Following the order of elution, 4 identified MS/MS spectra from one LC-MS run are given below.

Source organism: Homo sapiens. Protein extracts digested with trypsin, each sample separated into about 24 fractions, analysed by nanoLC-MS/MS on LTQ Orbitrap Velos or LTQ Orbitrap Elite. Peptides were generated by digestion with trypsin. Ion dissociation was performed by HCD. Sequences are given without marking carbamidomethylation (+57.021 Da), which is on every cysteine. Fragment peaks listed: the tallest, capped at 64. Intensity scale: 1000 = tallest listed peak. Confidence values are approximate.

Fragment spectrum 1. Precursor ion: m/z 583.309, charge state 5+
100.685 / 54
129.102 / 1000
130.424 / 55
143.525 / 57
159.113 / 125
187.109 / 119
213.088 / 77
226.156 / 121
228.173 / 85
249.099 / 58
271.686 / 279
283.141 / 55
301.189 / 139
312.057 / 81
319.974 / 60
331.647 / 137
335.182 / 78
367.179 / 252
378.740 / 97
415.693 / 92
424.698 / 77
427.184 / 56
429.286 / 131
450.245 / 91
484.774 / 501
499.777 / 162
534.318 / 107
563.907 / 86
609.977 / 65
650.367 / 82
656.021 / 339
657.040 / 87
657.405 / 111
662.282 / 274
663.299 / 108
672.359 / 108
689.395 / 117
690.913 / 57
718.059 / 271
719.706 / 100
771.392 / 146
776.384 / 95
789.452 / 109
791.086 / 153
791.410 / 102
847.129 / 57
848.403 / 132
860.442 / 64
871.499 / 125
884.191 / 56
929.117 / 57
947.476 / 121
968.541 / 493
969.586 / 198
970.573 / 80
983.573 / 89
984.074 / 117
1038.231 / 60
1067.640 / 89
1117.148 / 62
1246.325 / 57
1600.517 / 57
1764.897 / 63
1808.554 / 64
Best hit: VKGDM[Oxidation]DVSVPKVEGEMKVPDVDIKGPK (0.99)
Peak annotations:
- 129.102: y1-H2O
- 226.156: y2-H2O
- 228.173: b2
- 271.686: y5²⁺
- 301.189: y3
- 331.647: b6²⁺
- 378.740: y7²⁺
- 415.693: b8-H2O²⁺
- 424.698: b8²⁺
- 427.184: PDVD internal
- 429.286: y4
- 484.774: y9²⁺
- 534.318: y10²⁺
- 656.021: y18³⁺
- 657.405: y6
- 662.282: b6
- 718.059: y20³⁺
- 719.706: b20³⁺
- 848.403: b8
- 871.499: y8
- 947.476: b9
- 968.541: y9

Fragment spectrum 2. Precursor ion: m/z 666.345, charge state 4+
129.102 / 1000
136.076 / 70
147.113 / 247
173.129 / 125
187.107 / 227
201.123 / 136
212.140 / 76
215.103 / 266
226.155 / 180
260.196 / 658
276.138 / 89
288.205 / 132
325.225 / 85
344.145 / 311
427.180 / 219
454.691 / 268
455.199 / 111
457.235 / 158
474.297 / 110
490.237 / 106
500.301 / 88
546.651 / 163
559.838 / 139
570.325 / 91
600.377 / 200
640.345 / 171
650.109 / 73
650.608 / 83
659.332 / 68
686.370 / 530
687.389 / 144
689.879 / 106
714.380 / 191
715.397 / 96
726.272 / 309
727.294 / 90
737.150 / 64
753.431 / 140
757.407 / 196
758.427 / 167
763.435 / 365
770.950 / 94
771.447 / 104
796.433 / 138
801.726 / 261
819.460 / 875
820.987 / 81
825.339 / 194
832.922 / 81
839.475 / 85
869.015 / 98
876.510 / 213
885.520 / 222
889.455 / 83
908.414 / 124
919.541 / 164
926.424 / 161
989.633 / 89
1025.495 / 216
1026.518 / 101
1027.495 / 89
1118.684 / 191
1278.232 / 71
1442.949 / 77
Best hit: M[Oxidation]KGDYDVTVPKVEGEIKAPDVDIK (0.90)
Peak annotations:
- 129.102: y1-H2O
- 136.076: immonium Y
- 147.113: y1
- 212.140: b2-CH4SO
- 260.196: y2
- 276.138: b2
- 325.225: VPK internal
- 427.180: PDVD internal
- 454.691: b8-H2O²⁺
- 474.297: y4
- 546.651: y15³⁺
- 686.370: y6
- 726.272: b6
- 757.407: y7
- 801.726: b22³⁺
- 819.460: y15²⁺
- 825.339: b7
- 885.520: y8
- 889.455: b16²⁺

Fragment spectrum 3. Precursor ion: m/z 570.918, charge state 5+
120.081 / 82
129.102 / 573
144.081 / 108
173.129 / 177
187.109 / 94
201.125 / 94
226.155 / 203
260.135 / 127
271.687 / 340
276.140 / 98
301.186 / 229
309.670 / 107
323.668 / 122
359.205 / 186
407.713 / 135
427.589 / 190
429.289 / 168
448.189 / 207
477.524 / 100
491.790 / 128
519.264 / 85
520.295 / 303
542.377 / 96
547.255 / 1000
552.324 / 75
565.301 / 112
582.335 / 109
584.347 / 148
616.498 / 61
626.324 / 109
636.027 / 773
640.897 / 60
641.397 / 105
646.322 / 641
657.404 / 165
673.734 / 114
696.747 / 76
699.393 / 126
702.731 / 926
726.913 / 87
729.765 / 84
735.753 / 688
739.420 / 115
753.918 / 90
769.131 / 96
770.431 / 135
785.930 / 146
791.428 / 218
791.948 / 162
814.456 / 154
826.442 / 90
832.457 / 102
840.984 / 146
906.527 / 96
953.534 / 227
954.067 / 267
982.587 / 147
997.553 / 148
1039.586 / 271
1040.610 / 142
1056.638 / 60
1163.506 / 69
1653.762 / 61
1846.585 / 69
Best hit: M[Oxidation]KGDVVVSLPKVEGDLKGPEVDIKGPK (0.99)
Peak annotations:
- 129.102: y1-H2O
- 173.129: SL-CO internal
- 187.109: VS internal
- 201.125: SL internal
- 226.155: y2-H2O
- 271.687: y5²⁺
- 276.140: b2
- 301.186: y3
- 323.668: b6²⁺
- 407.713: b8-H2O²⁺
- 427.589: y12³⁺
- 429.289: y4
- 448.189: b4
- 491.790: y9²⁺
- 519.264: a5
- 520.295: y10²⁺
- 542.377: y5
- 547.255: b5
- 584.347: y11²⁺
- 636.027: y18³⁺
- 640.897: y12²⁺
- 646.322: b6
- 657.404: y6
- 673.734: y19³⁺
- 702.731: y20³⁺
- 726.913: y14²⁺
- 735.753: y21³⁺
- 785.930: b15²⁺
- 791.428: y15²⁺
- 832.457: y16-NH3²⁺
- 953.534: y18²⁺
- 1039.586: y10

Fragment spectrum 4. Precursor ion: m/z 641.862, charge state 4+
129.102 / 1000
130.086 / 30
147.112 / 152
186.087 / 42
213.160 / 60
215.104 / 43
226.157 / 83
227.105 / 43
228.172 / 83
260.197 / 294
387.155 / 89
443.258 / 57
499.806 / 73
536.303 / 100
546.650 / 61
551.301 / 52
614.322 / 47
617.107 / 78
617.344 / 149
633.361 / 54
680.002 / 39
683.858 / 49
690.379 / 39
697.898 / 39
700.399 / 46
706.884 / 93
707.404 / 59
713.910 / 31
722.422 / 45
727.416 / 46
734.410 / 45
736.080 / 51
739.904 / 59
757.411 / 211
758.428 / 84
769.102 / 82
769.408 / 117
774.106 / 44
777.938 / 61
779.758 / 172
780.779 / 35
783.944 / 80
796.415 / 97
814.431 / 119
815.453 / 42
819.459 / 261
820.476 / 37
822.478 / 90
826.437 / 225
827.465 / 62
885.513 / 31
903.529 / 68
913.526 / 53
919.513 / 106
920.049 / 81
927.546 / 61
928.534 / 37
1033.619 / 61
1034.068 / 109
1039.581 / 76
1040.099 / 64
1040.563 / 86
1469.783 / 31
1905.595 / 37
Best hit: VKGDVDISLPKLEGDLKGPEVDIK (0.99)
Peak annotations:
- 129.102: y1-H2O
- 130.086: y1-NH3
- 147.112: y1
- 228.172: b2
- 260.197: y2
- 387.155: GDVD internal
- 443.258: y8²⁺
- 499.806: y9²⁺
- 546.650: y15³⁺
- 614.322: b6
- 697.898: b13²⁺
- 700.399: y6
- 706.884: y13²⁺
- 757.411: y7
- 779.758: y22³⁺
- 796.415: b8-H2O
- 814.431: b8
- 819.459: y15²⁺
- 885.513: y8
- 919.513: y17²⁺